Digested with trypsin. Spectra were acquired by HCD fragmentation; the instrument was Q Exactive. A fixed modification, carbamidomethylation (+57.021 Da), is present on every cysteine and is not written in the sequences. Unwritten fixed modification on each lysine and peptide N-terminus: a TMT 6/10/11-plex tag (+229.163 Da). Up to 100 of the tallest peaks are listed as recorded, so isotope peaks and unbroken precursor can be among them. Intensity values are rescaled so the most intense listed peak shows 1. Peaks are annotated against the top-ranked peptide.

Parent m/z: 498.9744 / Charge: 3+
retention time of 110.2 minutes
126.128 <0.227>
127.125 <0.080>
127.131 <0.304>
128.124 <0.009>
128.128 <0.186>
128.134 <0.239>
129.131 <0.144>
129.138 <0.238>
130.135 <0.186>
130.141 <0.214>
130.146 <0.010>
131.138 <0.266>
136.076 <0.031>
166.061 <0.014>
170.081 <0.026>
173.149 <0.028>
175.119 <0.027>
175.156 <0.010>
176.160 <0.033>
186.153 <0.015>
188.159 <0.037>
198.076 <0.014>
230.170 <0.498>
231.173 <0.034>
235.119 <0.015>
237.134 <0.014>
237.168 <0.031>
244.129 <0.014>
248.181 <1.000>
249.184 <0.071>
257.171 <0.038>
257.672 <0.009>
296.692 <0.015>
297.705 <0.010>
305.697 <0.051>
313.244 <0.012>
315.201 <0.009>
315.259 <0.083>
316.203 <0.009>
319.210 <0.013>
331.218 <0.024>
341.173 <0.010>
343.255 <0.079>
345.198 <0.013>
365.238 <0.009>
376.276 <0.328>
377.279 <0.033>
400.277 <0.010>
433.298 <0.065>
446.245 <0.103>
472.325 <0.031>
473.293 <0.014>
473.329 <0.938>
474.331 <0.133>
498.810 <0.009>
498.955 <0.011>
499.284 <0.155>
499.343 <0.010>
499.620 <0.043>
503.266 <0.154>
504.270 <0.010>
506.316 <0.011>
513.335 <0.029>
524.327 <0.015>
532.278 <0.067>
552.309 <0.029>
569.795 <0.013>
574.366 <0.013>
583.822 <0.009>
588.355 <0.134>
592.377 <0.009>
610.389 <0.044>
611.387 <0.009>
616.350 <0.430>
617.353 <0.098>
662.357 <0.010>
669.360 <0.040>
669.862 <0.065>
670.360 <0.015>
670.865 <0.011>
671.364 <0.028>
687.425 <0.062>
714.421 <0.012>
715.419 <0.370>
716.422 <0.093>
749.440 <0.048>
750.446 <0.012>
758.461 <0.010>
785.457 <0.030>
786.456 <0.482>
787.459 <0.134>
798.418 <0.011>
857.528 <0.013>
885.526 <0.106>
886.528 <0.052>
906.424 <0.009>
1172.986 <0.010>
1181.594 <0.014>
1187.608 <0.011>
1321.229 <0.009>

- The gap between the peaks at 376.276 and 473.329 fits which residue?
  Subtraction gives 97.053, which matches the residue mass of proline (P) (97.053).

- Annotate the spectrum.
  376.276 y1, 473.329 y2, 237.168 y2^2+, 610.389 y3, 305.697 y3^2+, 331.218 b1, 446.245 b2, 503.266 b3, 616.350 b4, 715.419 b5, 786.456 b6, 885.526 b7, 592.377 y3-18, 588.355 a4, 687.425 a5, 758.461 a6, 857.528 a7, 235.119 HP internal, 237.134 VH internal, 230.170 tag ion, 126.128 reporter ion, 127.125 reporter ion, 127.131 reporter ion, 128.124 reporter ion, 128.128 reporter ion, 128.134 reporter ion, 129.131 reporter ion, 129.138 reporter ion, 130.135 reporter ion, 130.141 reporter ion, 130.146 reporter ion, 131.138 reporter ion, 231.173 tag ion isotope, 377.279 y1 isotope, 474.331 y2 isotope, 504.270 b3 isotope, 611.387 y3 isotope, 617.353 b4 isotope, 716.422 b5 isotope, 787.459 b6 isotope, 886.528 b7 isotope

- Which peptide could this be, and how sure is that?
  TDGLVAVHPK [99%]

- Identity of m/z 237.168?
  The ion observed at m/z 237.168 is y2^2+. It represents the last 2 residues (PK), charge 2+.

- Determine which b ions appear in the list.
  b1, b2, b3, b4, b5, b6 and b7.

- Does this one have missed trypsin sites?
  None.

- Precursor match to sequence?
  m/z calculated: 498.9730. Resulting error: +2.8 ppm.